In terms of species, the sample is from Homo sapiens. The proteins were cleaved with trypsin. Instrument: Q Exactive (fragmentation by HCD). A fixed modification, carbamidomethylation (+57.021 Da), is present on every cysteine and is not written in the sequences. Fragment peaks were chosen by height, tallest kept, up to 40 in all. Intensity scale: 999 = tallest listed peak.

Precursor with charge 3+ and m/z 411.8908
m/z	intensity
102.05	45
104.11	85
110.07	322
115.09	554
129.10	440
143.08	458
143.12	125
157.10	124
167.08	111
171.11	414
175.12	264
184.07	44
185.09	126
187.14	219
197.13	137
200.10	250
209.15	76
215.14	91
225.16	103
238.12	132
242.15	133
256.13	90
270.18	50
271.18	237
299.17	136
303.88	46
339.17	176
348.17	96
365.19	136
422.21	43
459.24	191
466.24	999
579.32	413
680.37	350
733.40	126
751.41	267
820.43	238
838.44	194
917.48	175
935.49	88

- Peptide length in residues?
  It contains 12 residues.

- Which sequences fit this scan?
  AAGVPSATITW(kyn)R, probability 90%

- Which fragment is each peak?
  a2 115.09, int GV-CO 129.10, b2 143.08, int GV 157.10, int PS-H2O 167.08, y1 175.12, int PS 185.09, int TI-CO 187.14, int VP 197.13, b3 200.10, int TI 215.14, int PSA-H2O 238.12, int PSA 256.13, a4 271.18, b4 299.17, y2-NH3 348.17, y2 365.19, y8-H2O++ 459.24, y3 466.24, y4 579.32, y5 680.37, y6-H2O 733.40, y6 751.41, y7-H2O 820.43, y7 838.44, y8-H2O 917.48, y8 935.49

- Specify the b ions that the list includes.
  b2, b3 and b4.

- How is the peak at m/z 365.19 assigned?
  Ion y2 is the peak at m/z 365.19: the last 2 residues (WR), charge 1+.

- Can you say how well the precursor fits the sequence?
  Calculated m/z 411.8911 implies an error of -0.6 ppm.

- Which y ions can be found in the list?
  y1, y2, y3, y4, y5, y6, y7 and y8.